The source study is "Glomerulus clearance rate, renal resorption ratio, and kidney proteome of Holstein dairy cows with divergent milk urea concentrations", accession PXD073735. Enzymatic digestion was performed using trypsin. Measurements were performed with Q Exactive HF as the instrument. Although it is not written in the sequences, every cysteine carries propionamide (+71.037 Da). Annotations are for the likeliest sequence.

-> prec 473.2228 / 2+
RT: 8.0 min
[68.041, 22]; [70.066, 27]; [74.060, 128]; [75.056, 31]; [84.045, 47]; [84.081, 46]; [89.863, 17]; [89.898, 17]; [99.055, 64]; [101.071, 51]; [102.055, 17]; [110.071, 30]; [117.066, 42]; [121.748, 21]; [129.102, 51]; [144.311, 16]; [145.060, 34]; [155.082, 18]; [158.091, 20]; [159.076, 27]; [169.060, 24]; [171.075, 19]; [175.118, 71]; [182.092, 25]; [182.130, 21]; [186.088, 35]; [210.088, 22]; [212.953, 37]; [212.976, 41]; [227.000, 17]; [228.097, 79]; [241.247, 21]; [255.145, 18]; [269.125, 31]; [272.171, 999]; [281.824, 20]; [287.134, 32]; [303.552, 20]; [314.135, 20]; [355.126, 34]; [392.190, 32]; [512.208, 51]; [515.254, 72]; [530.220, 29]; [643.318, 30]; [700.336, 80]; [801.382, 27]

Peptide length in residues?
The peptide has 9 residues.

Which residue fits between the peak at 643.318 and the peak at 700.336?
The gap comes to 57.018. The residue that fits is glycine (G), residue mass 57.021.

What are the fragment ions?
175.118 (y1) | 272.171 (y2) | 515.254 (y4) | 643.318 (y5) | 700.336 (y6) | 801.382 (y7) | 145.060 (b2) | 158.091 (y1-NH3) | 255.145 (y2-NH3) | 392.190 (y7-H2O++) | 228.097 (b3-H2O) | 117.066 (a2) | 159.076 (TG internal) | 186.088 (GQ internal) | 269.125 (TGQ-H2O internal) | 287.134 (TGQ internal) | 70.066 (imm(P)) | 74.060 (imm(T)) | 84.045 (imm(Q-NH3)) | 101.071 (imm(Q))

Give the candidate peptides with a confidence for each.
GSTGQQDPR
Confidence: confident

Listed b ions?
b2.

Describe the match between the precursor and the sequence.
The m/z should be 473.2229 in theory, so the error is -0.1 ppm.

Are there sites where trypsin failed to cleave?
Missed sites: 0.

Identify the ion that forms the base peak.
m/z 272.171, ion y2, the last 2 residues (PR), charge 1+.